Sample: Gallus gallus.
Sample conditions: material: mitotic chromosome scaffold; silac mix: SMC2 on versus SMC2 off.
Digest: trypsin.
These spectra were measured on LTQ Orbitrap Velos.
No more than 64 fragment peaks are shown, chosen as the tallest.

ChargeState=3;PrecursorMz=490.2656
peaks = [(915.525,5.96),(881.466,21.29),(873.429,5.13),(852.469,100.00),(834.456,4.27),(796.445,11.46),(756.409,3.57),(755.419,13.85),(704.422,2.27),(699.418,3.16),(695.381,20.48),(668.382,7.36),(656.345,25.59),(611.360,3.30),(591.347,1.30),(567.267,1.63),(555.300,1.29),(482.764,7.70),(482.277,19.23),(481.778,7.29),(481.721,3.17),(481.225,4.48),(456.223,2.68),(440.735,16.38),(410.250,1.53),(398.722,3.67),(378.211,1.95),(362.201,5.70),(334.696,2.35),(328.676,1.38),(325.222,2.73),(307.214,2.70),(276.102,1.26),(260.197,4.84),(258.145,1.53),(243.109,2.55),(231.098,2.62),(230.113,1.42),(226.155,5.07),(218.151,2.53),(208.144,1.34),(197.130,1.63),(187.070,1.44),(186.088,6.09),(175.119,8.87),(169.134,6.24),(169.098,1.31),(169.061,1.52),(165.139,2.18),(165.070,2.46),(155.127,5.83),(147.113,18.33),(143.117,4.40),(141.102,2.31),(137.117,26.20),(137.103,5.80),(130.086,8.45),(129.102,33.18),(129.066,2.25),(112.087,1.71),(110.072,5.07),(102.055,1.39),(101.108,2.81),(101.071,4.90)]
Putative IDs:
1. QNGK(+8.01)DSK(+8.01)PSTPASK(+8.01) (35%)
Assigned peaks:
* 101.071 = a_1
* 137.117 = y_1-H2O
* 155.127 = y_1
* 243.109 = b_2
* 410.250 = y_4
* 695.381 = y_7
* 756.409 = b_7-H2O